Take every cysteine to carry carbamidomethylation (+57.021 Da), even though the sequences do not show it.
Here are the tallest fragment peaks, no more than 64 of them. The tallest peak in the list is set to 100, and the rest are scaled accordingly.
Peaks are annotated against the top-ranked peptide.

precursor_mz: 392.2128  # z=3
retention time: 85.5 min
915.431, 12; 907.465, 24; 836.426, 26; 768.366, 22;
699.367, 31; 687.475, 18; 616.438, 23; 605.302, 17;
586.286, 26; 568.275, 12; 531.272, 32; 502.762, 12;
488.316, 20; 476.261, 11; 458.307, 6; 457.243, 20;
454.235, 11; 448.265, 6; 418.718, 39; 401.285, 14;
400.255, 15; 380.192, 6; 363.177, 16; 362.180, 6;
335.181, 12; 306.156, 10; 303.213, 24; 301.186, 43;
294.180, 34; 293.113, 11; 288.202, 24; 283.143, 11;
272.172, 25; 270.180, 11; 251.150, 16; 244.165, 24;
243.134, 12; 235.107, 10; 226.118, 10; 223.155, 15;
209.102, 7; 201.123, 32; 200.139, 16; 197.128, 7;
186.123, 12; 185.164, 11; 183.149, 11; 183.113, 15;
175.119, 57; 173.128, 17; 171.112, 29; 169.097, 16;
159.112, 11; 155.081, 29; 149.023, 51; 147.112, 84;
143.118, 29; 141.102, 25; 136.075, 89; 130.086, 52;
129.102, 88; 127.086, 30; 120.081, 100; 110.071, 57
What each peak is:
147.11	y1 +K
294.18	y2 +F
457.24	y3 +Y
586.29	y4 +E
699.37	y5 +I
836.43	y6 +H
418.72	y6^2
907.47	y7 +A
454.24	y7^2
502.76	y8^2 +P
531.27	y9^2 +G
171.11	b2 +IG
476.26	b5 +PAH
129.10	y1-H2O
130.09	y1-NH3
568.28	y4-H2O
143.12	a2
448.27	a5
127.09	int GP-CO
141.10	int PA-CO
155.08	int GP
169.10	int PA
209.10	int AH
223.16	int HI-CO
226.12	int GPA
243.13	int IE
251.15	int HI
293.11	int EY
306.16	int PAH
362.18	int HIE-H2O
363.18	int GPAH
380.19	int HIE
110.07	immonium H
120.08	immonium F
136.08	immonium Y
Proposed peptides:
* IGPAHIEYFK: high, 99%
Molecular formula: C57H83N13O14
Precursor mass error: -1.4 ppm
Intensity explained: 64%
Cleavages seen: 9 of 9
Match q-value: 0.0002

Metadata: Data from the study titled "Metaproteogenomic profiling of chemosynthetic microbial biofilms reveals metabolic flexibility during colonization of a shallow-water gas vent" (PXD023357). Conditions of this sample: organism: microbial mat metagenome (Epsilon- and Gammaproteobacteria); material: filamentous microbial biofilm; setting: shallow-water marine gas vent, about 3 m depth; extract: total protein, Laemmli buffer and urea, in-gel trypsin digest; method: label-free nanoLC-MS/MS, C18, Q Exactive HF, data-dependent acquisition. Digestion protease: trypsin.